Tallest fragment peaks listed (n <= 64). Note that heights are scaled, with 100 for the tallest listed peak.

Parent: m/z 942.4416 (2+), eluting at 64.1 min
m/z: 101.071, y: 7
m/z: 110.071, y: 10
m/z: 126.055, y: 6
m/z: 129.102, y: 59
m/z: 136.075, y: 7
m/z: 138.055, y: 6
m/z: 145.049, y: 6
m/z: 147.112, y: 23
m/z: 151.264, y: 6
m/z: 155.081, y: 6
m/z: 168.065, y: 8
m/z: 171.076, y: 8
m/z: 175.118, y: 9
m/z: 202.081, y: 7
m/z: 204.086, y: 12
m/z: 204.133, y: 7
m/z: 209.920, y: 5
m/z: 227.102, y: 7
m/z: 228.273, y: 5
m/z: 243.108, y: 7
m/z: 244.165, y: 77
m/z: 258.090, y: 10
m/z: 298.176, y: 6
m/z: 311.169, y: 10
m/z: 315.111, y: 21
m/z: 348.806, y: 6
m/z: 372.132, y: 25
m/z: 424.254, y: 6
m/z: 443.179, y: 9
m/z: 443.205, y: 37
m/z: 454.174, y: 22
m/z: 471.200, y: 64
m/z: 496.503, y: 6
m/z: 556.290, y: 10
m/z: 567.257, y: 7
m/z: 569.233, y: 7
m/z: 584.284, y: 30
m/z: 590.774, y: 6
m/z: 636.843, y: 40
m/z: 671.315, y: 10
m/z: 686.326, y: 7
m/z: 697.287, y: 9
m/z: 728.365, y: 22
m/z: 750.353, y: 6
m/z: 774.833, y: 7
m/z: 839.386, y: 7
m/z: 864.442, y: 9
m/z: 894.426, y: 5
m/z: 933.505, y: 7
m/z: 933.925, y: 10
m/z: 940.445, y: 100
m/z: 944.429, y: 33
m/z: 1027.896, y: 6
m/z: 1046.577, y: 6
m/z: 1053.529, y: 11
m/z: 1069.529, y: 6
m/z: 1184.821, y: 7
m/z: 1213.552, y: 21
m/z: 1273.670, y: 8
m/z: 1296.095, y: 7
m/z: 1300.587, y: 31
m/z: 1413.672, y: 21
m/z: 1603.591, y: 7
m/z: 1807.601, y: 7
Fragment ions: 101.071 (Q immonium); 129.102 (y1-18); 147.112 (y1); 155.081 (internal PG); 243.108 (internal NQ); 244.165 (y2); 258.090 (b2); 311.169 (internal PGGV); 315.111 (b3); 372.132 (b4); 424.254 (internal PGGVL); 443.205 (a5); 471.200 (b5); 556.290 (a6); 569.233 (internal PDNNQ); 584.284 (b6); 671.315 (b7); 697.287 (internal PDNNQQ); 728.365 (y6); 933.925 (p-17^2); 940.445 (y8); 944.429 (b9); 1053.529 (y9); 1213.552 (y10); 1300.587 (y11); 1413.672 (y12)
What it could be:
* C(+57.02)PGGVLSC(+57.02)IPDNNQQPK (confidence 99%)
Monoisotopic mass: 1882.8666 Da; Bond coverage: 11 of 16; Source protein: A-kinase anchor protein 17A (AKAP17A, Q02040); Protein positions: 542-558; Order taken from the database: C1-P2, P10-D11, N12-Q15

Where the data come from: Organism(s): Homo sapiens. The enzyme used for digestion was trypsin. Fragmented by HCD.